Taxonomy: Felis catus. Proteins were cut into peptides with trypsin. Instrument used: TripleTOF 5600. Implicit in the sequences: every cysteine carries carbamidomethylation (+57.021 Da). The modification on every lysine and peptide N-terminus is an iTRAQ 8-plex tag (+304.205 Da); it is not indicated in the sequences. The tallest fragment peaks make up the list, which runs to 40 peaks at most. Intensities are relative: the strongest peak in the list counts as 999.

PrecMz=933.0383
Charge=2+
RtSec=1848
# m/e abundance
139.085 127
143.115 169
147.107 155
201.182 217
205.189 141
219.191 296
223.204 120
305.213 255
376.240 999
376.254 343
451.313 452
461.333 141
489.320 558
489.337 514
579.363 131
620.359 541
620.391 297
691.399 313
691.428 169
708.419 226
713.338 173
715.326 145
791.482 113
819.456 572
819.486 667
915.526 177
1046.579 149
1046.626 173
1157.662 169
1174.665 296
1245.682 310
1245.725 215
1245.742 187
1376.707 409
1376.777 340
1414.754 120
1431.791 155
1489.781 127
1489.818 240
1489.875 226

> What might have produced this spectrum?
1. AIMAQLPQEQK: 99%

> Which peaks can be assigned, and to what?
intact tag (305.213); b1 (376.254); y1 (451.313); a2 (461.333); b2 (489.337); b4 (691.399); y3 (708.419); b5 (819.456); b6-NH3 (915.526); y6 (1046.626); b8 (1157.662); y7 (1174.665); y8 (1245.725); y9 (1376.777); b10 (1414.754); y10 (1489.818)

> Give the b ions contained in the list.
b1, b2, b4, b5, b8 and b10.